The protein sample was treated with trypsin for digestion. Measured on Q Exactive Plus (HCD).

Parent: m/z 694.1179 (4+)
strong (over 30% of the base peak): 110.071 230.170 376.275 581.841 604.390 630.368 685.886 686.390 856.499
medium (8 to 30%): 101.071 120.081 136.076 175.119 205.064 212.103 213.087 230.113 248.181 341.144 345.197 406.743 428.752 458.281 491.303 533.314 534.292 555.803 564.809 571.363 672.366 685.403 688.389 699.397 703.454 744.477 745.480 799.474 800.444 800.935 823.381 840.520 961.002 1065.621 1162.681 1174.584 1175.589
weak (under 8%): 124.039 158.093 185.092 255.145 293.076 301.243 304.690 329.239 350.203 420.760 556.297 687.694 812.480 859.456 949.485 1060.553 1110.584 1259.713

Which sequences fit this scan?
(+229.16)-DIIDLGM(+15.99)GNPDQPPPQHVIDK(+229.16) (very strong)

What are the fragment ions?
101.071 Q immonium | 110.071 H immonium | 185.092 int. PD-CO | 205.064 int. GM(+15.99) | 212.103 int. NP | 213.087 int. PD | 230.170 cleaved tag | 341.144 int. PDQ | 345.197 b1 | 376.275 y1 | 420.760 y5++ | 458.281 b2 | 491.303 y2 | 533.314 y7++ | 571.363 b3 | 581.841 y8++ | 604.390 y3 | 630.368 y9++ | 685.886 y10-NH3++ | 686.390 b4 | 703.454 y4 | 799.474 b5 | 800.444 y12++ | 840.520 y5 | 856.499 b6 | 1060.553 b8 | 1065.621 y7 | 1162.681 y8

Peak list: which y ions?
y1, y2, y3, y4, y5, y7, y8, y9 and y12.

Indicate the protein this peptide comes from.
Aminotransferase (D0Y83_15410, A0A3T1CLD1), residues 32 to 52.

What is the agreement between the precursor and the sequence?
Error -3.5 ppm vs. calculated m/z 694.1203.

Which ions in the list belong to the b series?
b1, b2, b3, b4, b5, b6 and b8.